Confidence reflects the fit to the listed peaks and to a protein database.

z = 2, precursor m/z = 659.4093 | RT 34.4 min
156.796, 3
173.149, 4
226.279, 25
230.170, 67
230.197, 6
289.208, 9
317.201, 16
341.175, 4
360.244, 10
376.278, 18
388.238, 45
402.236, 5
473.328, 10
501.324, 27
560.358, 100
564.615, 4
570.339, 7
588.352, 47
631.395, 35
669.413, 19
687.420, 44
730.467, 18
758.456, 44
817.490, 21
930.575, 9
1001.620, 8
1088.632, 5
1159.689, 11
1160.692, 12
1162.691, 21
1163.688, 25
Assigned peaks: 560.36 -> y3, 230.17 -> intact tag, 588.35 -> b4, 388.24 -> b2, 758.46 -> b6, 687.42 -> b5, 631.40 -> y4, 501.32 -> b3, 817.49 -> y6, 669.41 -> b5-H2O, 730.47 -> y5, 376.28 -> y1, 317.20 -> b1, 473.33 -> a3, 360.24 -> a2, 930.58 -> y7, 289.21 -> a1, 1001.62 -> y8, 570.34 -> b4-H2O
Proposed sequence: [TMT6plex]-SALSVAPSK[TMT6plex]
Reliability: 99%
Not ruled out: nothing close
Formula: C53[13C]8H106N12[15N]2O17
Monoisotopic mass: 1316.8069 Da
Precursor error: -2.2 ppm
Cleavages seen: 7 of 8
Species: Homo sapiens
Observed mass: 1316.804 Da
Termini: one end was not made by the enzyme
Residues whose order the peaks leave open: P7-S8

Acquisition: Organism: Homo sapiens. The sample: strain: SaOS-2; material: osteosarcoma cells; tmt mix: MST4 overexpression and empty vector control, three replicates each. Cleaved with trypsin. Measured on Orbitrap Fusion (HCD).